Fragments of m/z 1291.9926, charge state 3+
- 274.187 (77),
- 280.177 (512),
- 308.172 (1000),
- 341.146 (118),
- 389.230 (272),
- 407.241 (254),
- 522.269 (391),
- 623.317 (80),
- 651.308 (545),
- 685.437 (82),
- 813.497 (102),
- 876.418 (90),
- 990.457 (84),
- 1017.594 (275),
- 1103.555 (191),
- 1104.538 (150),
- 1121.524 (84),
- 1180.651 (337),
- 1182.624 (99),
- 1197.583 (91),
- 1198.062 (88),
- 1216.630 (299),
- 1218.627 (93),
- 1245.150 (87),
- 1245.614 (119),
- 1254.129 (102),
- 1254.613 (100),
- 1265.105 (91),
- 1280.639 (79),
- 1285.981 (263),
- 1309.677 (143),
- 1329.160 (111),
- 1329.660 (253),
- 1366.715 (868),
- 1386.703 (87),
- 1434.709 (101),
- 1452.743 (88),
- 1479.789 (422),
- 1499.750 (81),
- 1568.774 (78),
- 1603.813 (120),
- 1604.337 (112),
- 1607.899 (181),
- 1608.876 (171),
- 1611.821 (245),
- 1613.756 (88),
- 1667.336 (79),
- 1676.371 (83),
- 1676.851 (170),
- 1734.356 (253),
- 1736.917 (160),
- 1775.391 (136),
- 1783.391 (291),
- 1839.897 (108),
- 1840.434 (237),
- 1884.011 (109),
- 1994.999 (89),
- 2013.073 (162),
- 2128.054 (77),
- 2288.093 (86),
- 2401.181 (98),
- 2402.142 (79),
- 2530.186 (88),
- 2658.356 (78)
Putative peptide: unassigned
Precursor neutral mass: 3872.956 Da

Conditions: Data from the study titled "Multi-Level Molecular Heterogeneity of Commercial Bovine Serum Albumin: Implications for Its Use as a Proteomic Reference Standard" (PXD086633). Sample organism: Bos taurus. The proteins had been digested by trypsin. The instrument in this experiment was Q Exactive; ions were fragmented by HCD.